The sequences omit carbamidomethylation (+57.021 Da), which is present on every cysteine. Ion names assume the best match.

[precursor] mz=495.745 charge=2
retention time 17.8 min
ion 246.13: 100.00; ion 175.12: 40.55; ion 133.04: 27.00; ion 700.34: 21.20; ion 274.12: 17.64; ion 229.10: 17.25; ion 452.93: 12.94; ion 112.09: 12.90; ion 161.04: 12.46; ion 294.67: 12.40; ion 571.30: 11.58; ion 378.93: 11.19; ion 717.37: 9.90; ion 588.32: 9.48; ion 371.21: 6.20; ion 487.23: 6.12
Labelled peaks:
| m/z | ion |
|---|---|
| 175.12 | y1 +R |
| 588.32 | y5 |
| 294.67 | y5++ |
| 717.37 | y6 +E |
| 274.12 | b2 +CL |
| 371.21 | y3-NH3 |
| 571.30 | y5-NH3 |
| 700.34 | y6-NH3 |
| 133.04 | a1 |
| 246.13 | a2 |
| 487.23 | parent-NH3++ |
| 112.09 | R-NH3 immonium |
Peptide matches:
1) CLEAEGRR 90%
PTMs: only the fixed ones | Calculated monoisotopic mass: 989.4713 Da | Source protein: Coagulation factor XII (F12, F7DGR1) | Precursor neutral mass: 989.475 Da | Residues the ladder does not order: C1-L2, A4-R7

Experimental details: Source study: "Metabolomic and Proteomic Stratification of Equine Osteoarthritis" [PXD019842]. The sample comes from Equus caballus. Experimental condition: material: synovial fluid; extract: ProteoMiner depleted. The protease here was trypsin. Measurements were performed with Q Exactive as the instrument.